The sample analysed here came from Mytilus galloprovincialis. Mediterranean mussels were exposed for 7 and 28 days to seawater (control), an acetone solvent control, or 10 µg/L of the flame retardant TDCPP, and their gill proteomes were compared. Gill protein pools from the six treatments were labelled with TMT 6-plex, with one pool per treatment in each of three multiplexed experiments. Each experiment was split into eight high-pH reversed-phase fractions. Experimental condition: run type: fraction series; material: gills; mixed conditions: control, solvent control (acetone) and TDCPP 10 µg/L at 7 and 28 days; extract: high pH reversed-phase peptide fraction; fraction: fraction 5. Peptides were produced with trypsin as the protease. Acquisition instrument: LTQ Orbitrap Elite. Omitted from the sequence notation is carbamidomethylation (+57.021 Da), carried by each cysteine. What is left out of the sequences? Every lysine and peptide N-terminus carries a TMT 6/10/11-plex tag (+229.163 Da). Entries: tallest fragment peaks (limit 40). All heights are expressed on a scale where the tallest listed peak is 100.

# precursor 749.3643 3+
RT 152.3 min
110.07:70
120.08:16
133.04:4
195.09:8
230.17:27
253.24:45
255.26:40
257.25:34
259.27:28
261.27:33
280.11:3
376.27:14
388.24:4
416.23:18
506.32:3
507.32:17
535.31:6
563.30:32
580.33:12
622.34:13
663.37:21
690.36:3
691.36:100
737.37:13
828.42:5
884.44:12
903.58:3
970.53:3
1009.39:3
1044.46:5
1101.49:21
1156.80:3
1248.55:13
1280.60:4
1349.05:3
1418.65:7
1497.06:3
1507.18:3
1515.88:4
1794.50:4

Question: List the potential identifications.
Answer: GEFQHGLFGCFDDMK
Chance of being right: 99%

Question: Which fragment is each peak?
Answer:
110.07: imm H
120.08: imm F
133.04: imm C(cam)
195.09: internal-HG
230.17: intact tag
376.27: y1
388.24: a2
416.23: b2
507.32: y2
535.31: a3
563.30: b3
622.34: y3
663.37: a4
691.36: b4
737.37: y4
828.42: b5
884.44: y5
1044.46: y6
1101.49: y7
1248.55: y8
1418.65: y10

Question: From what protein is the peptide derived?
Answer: Uncharacterized protein (MGAL_10B061563, A0A8B6DSU5), residues 2 to 16.

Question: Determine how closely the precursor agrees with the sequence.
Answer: The deviation from the calculated m/z of 749.3640 is +0.4 ppm.

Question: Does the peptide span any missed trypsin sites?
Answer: Count: 0.